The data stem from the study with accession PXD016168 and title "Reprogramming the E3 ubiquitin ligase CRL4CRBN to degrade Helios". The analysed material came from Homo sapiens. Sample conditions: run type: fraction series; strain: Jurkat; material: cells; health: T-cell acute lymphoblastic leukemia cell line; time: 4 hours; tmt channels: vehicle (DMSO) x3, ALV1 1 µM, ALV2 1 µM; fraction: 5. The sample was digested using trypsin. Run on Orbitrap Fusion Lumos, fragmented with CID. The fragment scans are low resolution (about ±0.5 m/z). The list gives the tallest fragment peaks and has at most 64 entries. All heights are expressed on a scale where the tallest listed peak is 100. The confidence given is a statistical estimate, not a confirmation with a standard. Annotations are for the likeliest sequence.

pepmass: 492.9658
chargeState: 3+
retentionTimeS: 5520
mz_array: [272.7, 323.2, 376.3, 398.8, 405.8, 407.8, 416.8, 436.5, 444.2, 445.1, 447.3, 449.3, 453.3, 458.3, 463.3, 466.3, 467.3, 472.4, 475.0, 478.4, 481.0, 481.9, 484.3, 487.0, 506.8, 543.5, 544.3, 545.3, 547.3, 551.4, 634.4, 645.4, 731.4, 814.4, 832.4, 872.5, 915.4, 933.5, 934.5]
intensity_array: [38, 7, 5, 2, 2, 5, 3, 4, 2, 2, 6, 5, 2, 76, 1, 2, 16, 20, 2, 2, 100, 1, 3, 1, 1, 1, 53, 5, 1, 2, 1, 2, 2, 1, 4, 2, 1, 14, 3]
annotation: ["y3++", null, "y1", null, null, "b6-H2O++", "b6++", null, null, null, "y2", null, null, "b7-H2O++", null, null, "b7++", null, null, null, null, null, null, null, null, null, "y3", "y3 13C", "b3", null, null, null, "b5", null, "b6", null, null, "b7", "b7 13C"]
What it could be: {"[+229.1629]-IGFPSTTPAK[+229.1629]": "99%"}
Modifications: a TMT 6/10/11-plex tag on the N-terminus and a TMT 6/10/11-plex tag on K10
Monoisotopic mass: 1475.8754 Da
Precursor error: +0.1 ppm
Intensity explained: 57%
Species: Homo sapiens
Precursor neutral mass: 1475.876 Da